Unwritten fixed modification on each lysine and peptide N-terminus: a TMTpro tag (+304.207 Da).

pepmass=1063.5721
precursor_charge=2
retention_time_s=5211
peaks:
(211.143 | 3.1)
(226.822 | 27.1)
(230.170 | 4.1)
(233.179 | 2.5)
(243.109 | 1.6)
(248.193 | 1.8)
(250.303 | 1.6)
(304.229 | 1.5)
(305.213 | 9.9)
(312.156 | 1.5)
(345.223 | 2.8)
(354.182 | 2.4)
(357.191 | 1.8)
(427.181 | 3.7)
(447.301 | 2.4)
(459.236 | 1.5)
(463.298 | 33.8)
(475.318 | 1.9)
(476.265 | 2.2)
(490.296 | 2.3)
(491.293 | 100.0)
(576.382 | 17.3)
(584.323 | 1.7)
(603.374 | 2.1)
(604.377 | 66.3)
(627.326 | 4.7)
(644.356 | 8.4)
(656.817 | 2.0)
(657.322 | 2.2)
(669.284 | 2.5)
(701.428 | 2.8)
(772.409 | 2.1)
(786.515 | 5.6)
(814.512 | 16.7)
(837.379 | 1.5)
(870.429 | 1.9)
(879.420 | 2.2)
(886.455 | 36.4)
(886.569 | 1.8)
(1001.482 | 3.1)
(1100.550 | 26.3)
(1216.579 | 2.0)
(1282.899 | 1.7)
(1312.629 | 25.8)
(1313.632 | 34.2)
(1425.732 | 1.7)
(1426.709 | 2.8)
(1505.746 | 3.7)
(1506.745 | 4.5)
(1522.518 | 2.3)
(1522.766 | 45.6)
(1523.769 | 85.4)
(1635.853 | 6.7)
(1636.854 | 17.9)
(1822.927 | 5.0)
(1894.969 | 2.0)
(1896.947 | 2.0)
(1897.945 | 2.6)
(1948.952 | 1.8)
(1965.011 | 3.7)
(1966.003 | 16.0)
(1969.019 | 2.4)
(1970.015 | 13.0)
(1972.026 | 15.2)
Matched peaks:
mz,ion
345.223,y3
476.265,y4
644.356,y6
772.409,y7
886.455,y8
1001.482,y9
1100.550,y10
1312.629,y12
656.817,y12^2
1522.766,y14
1635.853,y15
491.293,b1
604.377,b2
701.428,b3
814.512,b4
459.236,y4-NH3
627.326,y6-NH3
1505.746,y14-NH3
463.298,a1
576.382,a2
786.515,a4
211.143,internal IP
243.109,internal NQ
312.156,internal PDV
427.181,internal PDVD
669.284,internal PDVDNQ
305.213,intact tag
657.322,y12^2+i
1313.632,y12+i
1506.745,y14-NH3+i
Proposed peptide: WIPIPDVDNQPAMGLR [firm]
Mods: only the fixed ones
Calculated monoisotopic mass: 2125.1315 Da
Share of listed intensity explained: 67%
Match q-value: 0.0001
From protein: Transporter (Bd1738, Q6MM98)
Residues: 86-101
Species: Bdellovibrio bacteriovorus
Order taken from the database: P5-D6, P11-A12, G14-R16

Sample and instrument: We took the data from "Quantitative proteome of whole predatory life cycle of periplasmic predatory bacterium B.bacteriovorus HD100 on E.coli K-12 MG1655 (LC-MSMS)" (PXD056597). The analysed material came from Bdellovibrio bacteriovorus HD100. Sample details: strain: HD100 and K-12 MG1655; material: cell pellet; genotype: wild type; medium: Ca/HEPES buffer. Proteins were subjected to digestion with trypsin. The measurements were made on Orbitrap Fusion Lumos.